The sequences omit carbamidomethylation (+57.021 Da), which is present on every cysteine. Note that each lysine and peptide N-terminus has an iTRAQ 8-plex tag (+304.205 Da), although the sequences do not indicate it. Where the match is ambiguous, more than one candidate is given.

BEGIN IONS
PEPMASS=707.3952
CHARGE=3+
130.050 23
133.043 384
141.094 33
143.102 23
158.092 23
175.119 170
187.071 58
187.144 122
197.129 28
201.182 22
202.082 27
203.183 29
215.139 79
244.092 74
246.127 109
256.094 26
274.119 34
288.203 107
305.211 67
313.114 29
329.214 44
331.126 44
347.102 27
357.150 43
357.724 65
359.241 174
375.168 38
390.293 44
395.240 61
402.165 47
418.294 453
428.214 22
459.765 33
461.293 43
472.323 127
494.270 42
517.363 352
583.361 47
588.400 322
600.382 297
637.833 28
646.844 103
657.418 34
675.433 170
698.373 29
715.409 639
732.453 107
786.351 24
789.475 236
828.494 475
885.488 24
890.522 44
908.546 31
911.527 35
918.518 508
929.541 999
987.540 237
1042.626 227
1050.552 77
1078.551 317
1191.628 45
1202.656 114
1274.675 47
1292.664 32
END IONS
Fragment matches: 175.12 is y1 +R; 288.20 is y2 +L; 359.24 is y3 +A; 472.32 is y4 +L; 600.38 is y5 +Q; 715.41 is y6 +D; 828.49 is y7 +L; 929.54 is y8 +T; 1042.63 is y9 +I; 1202.66 is y10 +C; 418.29 is b1 +I; 517.36 is b2 +V; 588.40 is b3 +A; 675.43 is b4 +S; 732.45 is b5 +G; 789.48 is b6 +G; 918.52 is b7 +E; 1078.55 is b8 +C; 1191.63 is b9 +I; 158.09 is y1-NH3; 583.36 is y5-NH3; 698.37 is y6-NH3; 911.53 is y8-H2O; 657.42 is b4-H2O; 1274.68 is b10-H2O; 890.52 is a7; 1050.55 is a8; 187.07 is int(GE); 187.14 is int(IT-CO); 197.13 is int(IT-H2O); 202.08 is int(SGG); 215.14 is int(IT); 244.09 is int(DQ); 246.13 is int(CI-CO); 274.12 is int(CI); 331.13 is int(SGGE); 347.10 is int(GEC); 375.17 is int(CIT); 428.21 is int(DQLA); 133.04 is Imm-C(cam); 305.21 is cleaved tag
Best match: IVASGGECITLDQLALR
Confidence: 99%
Modifications: only the fixed ones
Calculated monoisotopic mass: 2119.1614 Da
Error: +1.1 ppm
Explained intensity: 87%
Backbone bonds with an ion: 16 of 16
Order not shown by the fragments: none

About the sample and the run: The sample was sourced from Phaeodactylum tricornutum. Sample details: material: cells. Cleavage enzyme: trypsin. The instrument used was LTQ Orbitrap Velos.